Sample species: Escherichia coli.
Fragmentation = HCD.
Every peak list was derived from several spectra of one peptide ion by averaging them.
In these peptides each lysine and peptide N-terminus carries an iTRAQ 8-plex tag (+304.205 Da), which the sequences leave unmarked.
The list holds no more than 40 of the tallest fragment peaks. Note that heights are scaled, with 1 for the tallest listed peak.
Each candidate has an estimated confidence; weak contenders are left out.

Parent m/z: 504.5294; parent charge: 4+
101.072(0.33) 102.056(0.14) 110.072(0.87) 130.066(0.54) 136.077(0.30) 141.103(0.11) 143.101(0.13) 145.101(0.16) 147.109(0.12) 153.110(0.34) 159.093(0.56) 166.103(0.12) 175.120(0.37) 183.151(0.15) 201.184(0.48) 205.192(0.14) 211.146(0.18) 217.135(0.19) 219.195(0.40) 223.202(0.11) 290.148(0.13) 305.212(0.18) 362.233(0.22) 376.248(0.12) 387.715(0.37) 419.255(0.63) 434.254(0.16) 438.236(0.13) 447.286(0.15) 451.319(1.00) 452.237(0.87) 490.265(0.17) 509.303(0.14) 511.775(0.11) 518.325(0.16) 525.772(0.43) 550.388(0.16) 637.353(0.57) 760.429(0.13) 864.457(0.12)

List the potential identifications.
{"GFQHEFWQTVK": "confident"}

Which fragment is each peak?
101.07 immonium Q, 102.06 immonium E, 110.07 immonium H, 159.09 immonium W, 305.21 tag ion, 362.23 b1, 387.72 b4^2+, 451.32 y1, 452.24 b5^2+, 509.30 b2, 525.77 b6^2+, 550.39 y2

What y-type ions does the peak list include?
y1 and y2.